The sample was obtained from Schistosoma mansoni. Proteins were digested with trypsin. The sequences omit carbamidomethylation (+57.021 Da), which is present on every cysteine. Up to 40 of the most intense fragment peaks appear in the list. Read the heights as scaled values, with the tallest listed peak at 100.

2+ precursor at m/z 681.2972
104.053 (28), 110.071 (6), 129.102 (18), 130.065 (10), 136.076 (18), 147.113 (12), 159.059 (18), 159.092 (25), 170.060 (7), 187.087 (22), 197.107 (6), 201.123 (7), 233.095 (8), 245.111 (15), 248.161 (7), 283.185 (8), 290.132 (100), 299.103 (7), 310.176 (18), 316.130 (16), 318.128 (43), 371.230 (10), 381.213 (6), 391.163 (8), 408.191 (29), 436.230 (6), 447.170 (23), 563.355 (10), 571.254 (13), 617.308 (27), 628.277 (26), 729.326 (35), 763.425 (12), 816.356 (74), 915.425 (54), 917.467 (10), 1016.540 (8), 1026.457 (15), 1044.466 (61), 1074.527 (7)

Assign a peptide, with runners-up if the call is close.
MWEVSTGYCTK - 0.99

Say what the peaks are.
290.132 a2; 816.356 y7; 1044.466 y9; 915.425 y8; 318.128 b2; 729.326 y6; 408.191 y3; 104.053 immonium M; 628.277 y5; 159.092 immonium W; 447.170 b3; 136.076 immonium Y; 129.102 y1-H2O; 316.130 internal WE; 1026.457 y9-H2O; 571.254 y4; 147.113 y1; 391.163 y3-NH3; 248.161 y2

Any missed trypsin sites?
No missed sites.